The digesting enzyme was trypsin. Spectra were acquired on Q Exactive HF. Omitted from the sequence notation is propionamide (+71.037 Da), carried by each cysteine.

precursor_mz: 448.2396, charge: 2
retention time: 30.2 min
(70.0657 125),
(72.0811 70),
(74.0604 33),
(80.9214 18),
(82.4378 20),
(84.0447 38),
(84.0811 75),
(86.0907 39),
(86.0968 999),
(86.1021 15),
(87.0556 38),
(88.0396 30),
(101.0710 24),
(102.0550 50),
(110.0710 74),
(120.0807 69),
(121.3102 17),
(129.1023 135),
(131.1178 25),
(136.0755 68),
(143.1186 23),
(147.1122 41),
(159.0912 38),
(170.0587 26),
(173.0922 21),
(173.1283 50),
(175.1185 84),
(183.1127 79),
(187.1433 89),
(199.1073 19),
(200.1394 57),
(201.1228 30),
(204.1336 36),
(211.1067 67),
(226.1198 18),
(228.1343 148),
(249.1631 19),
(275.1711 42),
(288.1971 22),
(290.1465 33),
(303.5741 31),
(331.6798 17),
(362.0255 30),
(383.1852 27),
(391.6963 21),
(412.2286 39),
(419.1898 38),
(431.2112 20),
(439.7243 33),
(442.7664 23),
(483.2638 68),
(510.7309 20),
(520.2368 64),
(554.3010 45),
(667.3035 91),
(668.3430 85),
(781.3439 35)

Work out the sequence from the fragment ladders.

The precursor ion (m/z 448.2396, charge 2+) has a neutral mass of 894.465 Da.

y ladder from the C-terminus, baseline water + proton = 19.018:
y1 147.1122: +128.0944 = K
y2 204.1336: +57.0214 = G
y3 275.1711: +71.0375 = A
y4 412.2286: +137.0575 = H
y5 483.2638: +71.0352 = A
y6 554.3010: +71.0372 = A
y7 668.3430: +114.0420 = N
From the last y ion up to MH+: 227.13 = maybe A + R, or L/I + N, or Q + V; order not shown

Sequence with mass gaps: [gap 227.13]NAAHAGK.

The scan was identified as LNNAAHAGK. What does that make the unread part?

LN weighs 227.127, for the gap of 227.13.
The whole peptide comes to 894.467 Da, against 894.465 measured.

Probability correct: 0.99
Identified fragments: [(84.08, "imm(K-NH3)"), (86.10, "imm(L/I)"), (87.06, "imm(N)"), (110.07, "imm(H)"), (129.10, "y1-H2O"), (147.11, "y1"), (200.14, "a2"), (204.13, "y2"), (211.11, "b2-NH3"), (228.13, "b2"), (275.17, "y3"), (383.19, "y8-NH3 2+"), (391.70, "y8 2+"), (412.23, "y4"), (439.72, "p-NH3 2+"), (483.26, "y5"), (554.30, "y6"), (668.34, "y7")]